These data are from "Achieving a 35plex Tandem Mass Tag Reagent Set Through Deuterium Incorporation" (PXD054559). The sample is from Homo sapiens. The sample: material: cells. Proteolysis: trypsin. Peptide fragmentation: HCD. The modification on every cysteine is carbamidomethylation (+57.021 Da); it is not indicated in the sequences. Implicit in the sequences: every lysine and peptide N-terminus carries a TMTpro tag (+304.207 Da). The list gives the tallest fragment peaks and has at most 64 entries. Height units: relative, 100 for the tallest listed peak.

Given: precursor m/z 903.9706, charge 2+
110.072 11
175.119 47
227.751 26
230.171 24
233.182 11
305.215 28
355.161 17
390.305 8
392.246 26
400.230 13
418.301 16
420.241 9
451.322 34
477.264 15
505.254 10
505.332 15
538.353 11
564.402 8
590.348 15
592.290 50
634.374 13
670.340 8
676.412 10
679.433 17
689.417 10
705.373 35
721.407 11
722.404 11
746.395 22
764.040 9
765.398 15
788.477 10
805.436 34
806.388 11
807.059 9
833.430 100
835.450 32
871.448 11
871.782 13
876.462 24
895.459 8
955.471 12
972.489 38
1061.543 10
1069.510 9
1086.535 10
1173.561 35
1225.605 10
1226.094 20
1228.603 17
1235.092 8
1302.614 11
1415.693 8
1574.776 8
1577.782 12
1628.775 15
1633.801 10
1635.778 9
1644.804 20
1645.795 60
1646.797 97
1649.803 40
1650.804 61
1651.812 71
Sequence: SLESNPEQLQAMR, probability 99%
Modifications: only the fixed ones
Elemental formula: C69[13C]7H128N20[15N]2O26S
Monoisotopic mass: 1805.9266 Da
Precursor error: +0.0 ppm
Bond coverage: 8 of 12
Protein match: Helicase MOV-10 (MOV10, Q9HCE1)
Protein positions: 496-508
Species: Homo sapiens
Neutral mass: 1805.927 Da
Residues whose order the peaks leave open: P6-E7, Q8-L9, Q10-M12
Peak assignments: 175.119 y1 | 305.215 cleaved tag | 355.161 internal PEQ | 392.246 b1 | 505.254 y4 | 505.332 b2 | 634.374 b3 | 721.407 b4 | 746.395 y6 | 835.450 b5 | 895.459 precursor-NH3++ | 955.471 y8-NH3 | 972.489 y8 | 1061.543 b7 | 1069.510 y9-NH3 | 1086.535 y9 | 1173.561 y10 | 1302.614 y11 | 1415.693 y12